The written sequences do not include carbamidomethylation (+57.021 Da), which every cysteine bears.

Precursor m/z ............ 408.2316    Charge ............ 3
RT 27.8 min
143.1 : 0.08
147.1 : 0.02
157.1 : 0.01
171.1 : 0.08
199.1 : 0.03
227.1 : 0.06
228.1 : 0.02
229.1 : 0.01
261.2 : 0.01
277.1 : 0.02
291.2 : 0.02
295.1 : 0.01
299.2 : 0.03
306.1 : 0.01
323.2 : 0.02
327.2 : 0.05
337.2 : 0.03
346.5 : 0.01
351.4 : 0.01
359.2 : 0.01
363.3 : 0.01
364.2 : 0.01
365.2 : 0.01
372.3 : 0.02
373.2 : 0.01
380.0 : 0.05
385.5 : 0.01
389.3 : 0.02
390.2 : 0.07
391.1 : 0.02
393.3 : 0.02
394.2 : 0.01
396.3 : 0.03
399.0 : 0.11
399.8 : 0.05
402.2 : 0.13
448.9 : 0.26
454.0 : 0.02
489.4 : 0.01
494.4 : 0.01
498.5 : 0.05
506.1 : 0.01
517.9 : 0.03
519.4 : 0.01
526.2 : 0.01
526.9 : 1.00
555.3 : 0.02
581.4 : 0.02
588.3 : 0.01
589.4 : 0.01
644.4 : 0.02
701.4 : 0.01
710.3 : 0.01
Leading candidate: GIGVSVEPHLSK (very strong)
Monoisotopic mass: 1221.6717 Da
Precursor mass error: +1.0 ppm
Bonds covered: 4 of 11
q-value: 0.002
Residues the ladder does not order: G1-I2, S5-E7, P8-K12
Explained peaks:
m/z 526.9: y10++
m/z 448.9: y8++
m/z 402.2: precursor-H2O+++
m/z 143.1: a2
m/z 171.1: b2
m/z 327.2: b4
m/z 498.5: y9++
m/z 517.9: y10-H2O++
m/z 299.2: a4
m/z 291.2: y5++
m/z 581.4: y5

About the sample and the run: Sample details: run type: standard; material: synthetic tryptic peptide pool. Data were collected with CID fragmentation on Orbitrap Fusion ETD. Fragment m/z values are accurate only to about 0.5. Source: synthetic peptides.